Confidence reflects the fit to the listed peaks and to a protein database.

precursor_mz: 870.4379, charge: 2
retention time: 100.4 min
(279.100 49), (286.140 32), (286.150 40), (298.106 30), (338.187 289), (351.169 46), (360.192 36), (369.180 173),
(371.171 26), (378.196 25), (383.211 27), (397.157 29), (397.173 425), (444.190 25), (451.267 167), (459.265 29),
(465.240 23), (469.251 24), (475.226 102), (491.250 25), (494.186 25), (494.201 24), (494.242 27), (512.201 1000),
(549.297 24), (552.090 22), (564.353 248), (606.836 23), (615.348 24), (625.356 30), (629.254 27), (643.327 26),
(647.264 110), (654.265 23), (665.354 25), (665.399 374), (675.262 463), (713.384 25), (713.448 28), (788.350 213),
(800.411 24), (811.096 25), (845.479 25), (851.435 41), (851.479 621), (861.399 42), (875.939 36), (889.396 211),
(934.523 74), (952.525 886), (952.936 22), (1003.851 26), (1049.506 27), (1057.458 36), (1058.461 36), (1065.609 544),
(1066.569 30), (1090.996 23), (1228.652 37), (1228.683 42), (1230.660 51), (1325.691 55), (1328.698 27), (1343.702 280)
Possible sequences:
  [Gln->pyro-Glu]-QDAVDYLTWTLLYR	99%
Mods: cyclisation to pyroglutamate on the N-terminus
Monoisotopic mass: 1738.8566 Da
Backbone bonds with an ion: 10 of 13
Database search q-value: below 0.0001
Precursor neutral mass: 1738.861 Da
Order not fixed by the main ion series: Q1-A3, Y13-R14
Explained peaks: b5+ 512.201; y7+ 952.525; y6+ 851.479; y8+ 1065.609; b6+ 675.262; b4+ 397.173; y5+ 665.399; y2+ 338.187; y10+ 1343.702; y4+ 564.353; b7+ 788.350; b8+ 889.396; a4+ 369.180; y3+ 451.267; a6+ 647.264; y7-H2O+ 934.523; y10-H2O+ 1325.691; int. DY 279.100; y9+ 1228.683; a8+ 861.399; b9-NH3+ 1058.461; b9-H2O+ 1057.458; int. DAV 286.140; b3+ 298.106; b5-H2O+ 494.186; y11-NH3++ 713.384; int. VDYL 491.250

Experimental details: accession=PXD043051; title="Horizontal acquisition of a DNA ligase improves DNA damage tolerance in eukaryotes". Sample source (organism): Adineta vaga. Recorded for this sample: material: whole animal soluble protein extract. The peptides result from digestion with trypsin. Acquisition was done on timsTOF Pro.